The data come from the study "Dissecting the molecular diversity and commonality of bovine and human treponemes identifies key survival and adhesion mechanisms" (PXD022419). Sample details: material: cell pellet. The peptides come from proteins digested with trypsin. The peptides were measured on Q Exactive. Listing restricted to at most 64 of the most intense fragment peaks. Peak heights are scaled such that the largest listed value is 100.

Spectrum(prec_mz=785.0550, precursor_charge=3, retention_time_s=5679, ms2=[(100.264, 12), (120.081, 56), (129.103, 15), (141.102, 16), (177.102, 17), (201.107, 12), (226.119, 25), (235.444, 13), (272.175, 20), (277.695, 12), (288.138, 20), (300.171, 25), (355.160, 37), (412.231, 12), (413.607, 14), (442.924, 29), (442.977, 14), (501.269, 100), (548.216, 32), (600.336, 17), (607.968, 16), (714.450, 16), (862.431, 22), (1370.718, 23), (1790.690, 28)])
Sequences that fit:
- LWMGVMPMGFDILFDVPQEK | about even, 60%
- something unlisted | about even, 40%
Measured neutral mass: 2352.143 Da
Peak identities: 501.269 [y4+]; 120.081 [Imm-F]; 355.160 [PQE internal]; 548.216 [PMGFD internal]; 300.171 [b2+]; 862.431 [y7+]; 272.175 [a2+]; 288.138 [MGV internal]; 600.336 [y5+]; 129.103 [y1-H2O+]